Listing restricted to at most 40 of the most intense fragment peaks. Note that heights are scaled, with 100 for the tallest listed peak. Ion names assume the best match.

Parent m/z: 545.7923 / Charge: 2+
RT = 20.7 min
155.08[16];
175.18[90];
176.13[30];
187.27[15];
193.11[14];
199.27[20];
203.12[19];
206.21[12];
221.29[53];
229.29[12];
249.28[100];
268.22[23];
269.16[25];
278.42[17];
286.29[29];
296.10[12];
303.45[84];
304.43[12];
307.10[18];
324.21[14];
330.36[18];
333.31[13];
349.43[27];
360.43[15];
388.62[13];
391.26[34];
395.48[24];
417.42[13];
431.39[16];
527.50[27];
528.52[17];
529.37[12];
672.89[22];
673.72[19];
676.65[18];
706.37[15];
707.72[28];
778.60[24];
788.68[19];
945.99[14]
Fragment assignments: 175.18 -> y1 | 303.45 -> y2 | 249.28 -> b2 | 788.68 -> b7 | 286.29 -> y2-NH3 | 527.50 -> y4-NH3 | 221.29 -> a2 | 278.42 -> a3
Candidate peptides:
  [Gln->pyro-Glu]-QHGLQQLQR 0.80

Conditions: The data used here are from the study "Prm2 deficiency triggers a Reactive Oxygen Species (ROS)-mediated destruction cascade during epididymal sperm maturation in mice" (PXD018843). Taxon: Mus musculus. Digestion protease: trypsin. Instrument: LTQ Orbitrap Elite; fragmentation: CID. Fragment tolerance: 0.5 m/z.